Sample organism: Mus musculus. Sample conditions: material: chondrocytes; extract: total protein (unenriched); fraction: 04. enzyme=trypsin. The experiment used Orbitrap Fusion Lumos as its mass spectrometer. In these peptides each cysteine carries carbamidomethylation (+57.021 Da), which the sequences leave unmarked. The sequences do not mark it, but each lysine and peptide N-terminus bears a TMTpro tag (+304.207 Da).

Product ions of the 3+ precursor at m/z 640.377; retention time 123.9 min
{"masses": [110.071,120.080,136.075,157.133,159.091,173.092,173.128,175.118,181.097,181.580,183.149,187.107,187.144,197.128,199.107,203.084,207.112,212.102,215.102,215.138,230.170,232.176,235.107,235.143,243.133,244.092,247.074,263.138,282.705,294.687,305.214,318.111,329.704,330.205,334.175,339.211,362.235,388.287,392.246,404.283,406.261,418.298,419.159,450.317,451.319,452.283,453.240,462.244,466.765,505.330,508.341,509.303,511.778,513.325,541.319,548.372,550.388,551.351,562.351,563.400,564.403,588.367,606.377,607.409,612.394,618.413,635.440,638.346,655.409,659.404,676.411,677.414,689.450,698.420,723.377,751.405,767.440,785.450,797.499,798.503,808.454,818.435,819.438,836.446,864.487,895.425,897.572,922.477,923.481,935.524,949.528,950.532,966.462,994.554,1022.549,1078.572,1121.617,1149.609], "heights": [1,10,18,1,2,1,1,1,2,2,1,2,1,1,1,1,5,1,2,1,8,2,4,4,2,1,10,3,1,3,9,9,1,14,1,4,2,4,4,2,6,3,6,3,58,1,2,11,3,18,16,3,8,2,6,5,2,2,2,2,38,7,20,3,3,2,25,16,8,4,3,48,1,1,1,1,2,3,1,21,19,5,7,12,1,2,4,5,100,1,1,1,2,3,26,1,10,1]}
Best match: TVTAMDVVYALK (99%)
Mods: only the fixed ones; Formula: C75[13C]14H149N15[15N]4O24S; Monoisotopic mass: 1918.1095 Da; Intensity explained: 68%; Backbone bonds with an ion: 11 of 11; Stretches of unproven order: none
Explained peaks: 923.481 [b6] | 451.319 [y1] | 677.414 [b4] | 564.403 [y2] | 1022.549 [b7] | 635.440 [y3] | 798.503 [y4] | 606.377 [b3] | 808.454 [b5] | 136.075 [immonium Y] | 505.330 [b2] | 247.074 [internal-MD] | 1121.617 [b8] | 318.111 [internal-AMD] | 305.214 [intact tag] | 588.367 [b3-H2O] | 406.261 [b1] | 419.159 [internal-TAMD] | 207.112 [internal-YA-CO] | 235.107 [internal-YA] | 897.572 [y5] | 659.404 [b4-H2O] | 235.143 [internal-VY-CO] | 263.138 [internal-VY] | 994.554 [a7] | 187.107 [internal-DV-CO] | 215.102 [internal-DV] | 618.413 [y3-NH3] | 173.092 [internal-TA] | 203.084 [internal-AM] | 282.705 [y2²⁺] | 334.175 [internal-VYA]